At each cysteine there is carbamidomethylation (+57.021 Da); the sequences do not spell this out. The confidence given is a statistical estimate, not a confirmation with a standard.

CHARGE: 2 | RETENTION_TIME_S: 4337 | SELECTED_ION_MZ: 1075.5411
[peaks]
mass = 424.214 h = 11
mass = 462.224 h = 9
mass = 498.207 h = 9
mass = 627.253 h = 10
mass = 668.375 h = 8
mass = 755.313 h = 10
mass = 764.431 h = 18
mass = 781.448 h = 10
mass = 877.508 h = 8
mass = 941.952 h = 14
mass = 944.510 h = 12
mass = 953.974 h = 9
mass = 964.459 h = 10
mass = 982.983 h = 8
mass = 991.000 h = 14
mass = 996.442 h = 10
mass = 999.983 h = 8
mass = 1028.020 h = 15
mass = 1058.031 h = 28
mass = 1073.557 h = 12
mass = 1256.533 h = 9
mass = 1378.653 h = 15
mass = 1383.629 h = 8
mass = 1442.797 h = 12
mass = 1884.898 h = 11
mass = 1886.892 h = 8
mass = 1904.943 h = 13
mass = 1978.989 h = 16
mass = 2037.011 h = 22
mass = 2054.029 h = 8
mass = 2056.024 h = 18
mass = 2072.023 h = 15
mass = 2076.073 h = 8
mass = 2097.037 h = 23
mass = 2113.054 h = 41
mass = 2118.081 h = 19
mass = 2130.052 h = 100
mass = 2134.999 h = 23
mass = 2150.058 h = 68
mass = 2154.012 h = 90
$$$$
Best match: QQLALNLLEMIQQECYR
How sure: 0.90
Not ruled out: none
Elemental formula: C92H152N26O29S2 | Precursor error: +0.8 ppm | Bond coverage: 7 of 16 | Observed mass: 2149.068 Da
Interpreted peaks: 2150.058 [precursor]; 764.431 [b7-NH3]; 424.214 [b4-NH3]; 627.253 [y4]; 781.448 [b7]; 996.442 [y7]; 755.313 [y5]; 1256.533 [y9]; 498.207 [y3]; 877.508 [b8-NH3]; 668.375 [b6]

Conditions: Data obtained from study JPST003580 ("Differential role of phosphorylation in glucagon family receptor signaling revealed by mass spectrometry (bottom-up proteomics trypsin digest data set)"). Sample: Homo sapiens. The sample: strain: FreeStyle 293-F; material: cells; treatment: biotinylated GCGR agonist; dose: 1 µM; time: 10 min. Protease: trypsin.